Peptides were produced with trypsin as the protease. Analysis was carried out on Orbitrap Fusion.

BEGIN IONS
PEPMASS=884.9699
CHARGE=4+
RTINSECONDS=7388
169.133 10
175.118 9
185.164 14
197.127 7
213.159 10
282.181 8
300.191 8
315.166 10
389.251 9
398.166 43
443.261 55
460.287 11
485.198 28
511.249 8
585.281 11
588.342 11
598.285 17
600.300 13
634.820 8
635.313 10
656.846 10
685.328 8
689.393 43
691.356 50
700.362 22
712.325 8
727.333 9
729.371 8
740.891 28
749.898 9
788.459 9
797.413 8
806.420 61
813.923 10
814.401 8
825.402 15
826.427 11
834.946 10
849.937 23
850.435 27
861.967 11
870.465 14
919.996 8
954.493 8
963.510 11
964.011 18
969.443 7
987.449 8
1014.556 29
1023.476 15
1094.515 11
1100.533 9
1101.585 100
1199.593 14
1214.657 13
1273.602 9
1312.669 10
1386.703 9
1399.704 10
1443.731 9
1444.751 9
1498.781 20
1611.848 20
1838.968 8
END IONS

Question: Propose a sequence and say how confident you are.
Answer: VISLGSDNREGALSVIGAVSPAGGDISEPVTQATLR
Confidence: 0.99

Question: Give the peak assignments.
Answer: y1 = 175.118 | y3 = 389.251 | y4 = 460.287 | y5 = 588.342 | y6 = 689.393 | y7 = 788.459 | y8²⁺ = 443.261 | y9 = 1014.556 | y10 = 1101.585 | y11 = 1214.657 | y13 = 1386.703 | y14 = 1443.731 | y16²⁺ = 806.420 | y17²⁺ = 849.937 | b2 = 213.159 | b3 = 300.191 | b12 = 1199.593 | b12²⁺ = 600.300 | b13 = 1312.669 | b13²⁺ = 656.846 | b14 = 1399.704 | b14²⁺ = 700.362 | b15 = 1498.781 | b15²⁺ = 749.898 | b16 = 1611.848 | b17²⁺ = 834.946 | b18²⁺ = 870.465 | b19 = 1838.968 | b19²⁺ = 919.996 | b20²⁺ = 963.510 | y16-H2O²⁺ = 797.413 | y20-H2O²⁺ = 954.493 | b3-H2O = 282.181 | b14-H2O²⁺ = 691.356 | b15-H2O²⁺ = 740.891 | b17-NH3²⁺ = 826.427 | b18-NH3²⁺ = 861.967 | a2 = 185.164 | internal PV-CO = 169.133 | internal PV = 197.127 | internal GAVS = 315.166 | internal PAGGD = 398.166 | internal PAGGDI = 511.249 | y17²⁺ isotope = 850.435 | b20²⁺ isotope = 964.011